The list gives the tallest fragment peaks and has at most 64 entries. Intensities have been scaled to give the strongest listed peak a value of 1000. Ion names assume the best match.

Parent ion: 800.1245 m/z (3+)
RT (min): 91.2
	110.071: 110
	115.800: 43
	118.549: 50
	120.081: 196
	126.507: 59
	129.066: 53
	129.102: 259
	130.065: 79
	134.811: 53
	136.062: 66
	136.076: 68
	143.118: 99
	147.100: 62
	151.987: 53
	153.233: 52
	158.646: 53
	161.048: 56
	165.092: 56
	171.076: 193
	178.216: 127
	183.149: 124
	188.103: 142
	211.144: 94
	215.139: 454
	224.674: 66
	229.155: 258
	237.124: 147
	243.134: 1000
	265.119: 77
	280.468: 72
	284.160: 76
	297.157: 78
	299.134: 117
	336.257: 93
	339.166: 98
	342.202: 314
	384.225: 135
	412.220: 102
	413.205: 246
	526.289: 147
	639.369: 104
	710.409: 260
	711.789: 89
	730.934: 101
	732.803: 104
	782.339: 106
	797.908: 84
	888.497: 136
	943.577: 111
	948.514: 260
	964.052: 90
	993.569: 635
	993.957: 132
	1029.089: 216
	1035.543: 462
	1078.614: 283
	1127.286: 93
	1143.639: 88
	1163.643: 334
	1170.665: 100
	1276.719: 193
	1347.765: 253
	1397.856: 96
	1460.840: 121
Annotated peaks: [(948.514, "y(8)"), (1035.543, "y(9) +S"), (1163.643, "y(10) +K"), (1276.719, "y(11) +I"), (1347.765, "y(12) +A"), (1460.840, "y(13) +I"), (730.934, "y(13)²⁺"), (888.497, "y(16)²⁺ +SDI"), (993.569, "y(18)²⁺ +PI"), (1029.089, "y(19)²⁺ +A"), (1078.614, "y(20)²⁺ +V"), (243.134, "b(2) +LE"), (342.202, "b(3) +V"), (710.409, "b(7)"), (215.139, "a(2)"), (183.149, "internal-PI-CO"), (211.144, "internal-PI"), (413.205, "internal-PISD"), (526.289, "internal-PISDI"), (639.369, "internal-PISDII"), (120.081, "F immonium")]
Possible identities:
  LEVAPISDIIAIKSPDTFVRTI (almost certain)
Formula: C110H184N26O33; Calculated mass: 2397.3519 Da; Cleavages seen: 11 of 21; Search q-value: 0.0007; From protein: Electron transfer flavoprotein subunit alpha, mitochondrial (ETFA, P13804); Observed mass: 2397.352 Da

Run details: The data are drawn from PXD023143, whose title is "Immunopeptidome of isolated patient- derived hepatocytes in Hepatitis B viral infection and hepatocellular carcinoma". The origin of the sample is Homo sapiens. The study maps HLA class I peptides presented by primary hepatocytes isolated from liver tissue of patients with HBV infection and/or hepatocellular carcinoma, to find HBV-derived and tumour-associated antigen peptides for immunotherapy. Hepatocytes from tumour-free and tumour tissues were isolated without perfusion, HLA-I complexes were immunoprecipitated, and the eluted peptides were identified by LC-MS/MS. The sample: extract: HLA-I bound peptides (immunoprecipitation). There was no protease digestion in this experiment. Fragmentation was carried out by HCD, with Orbitrap Fusion Lumos as the instrument.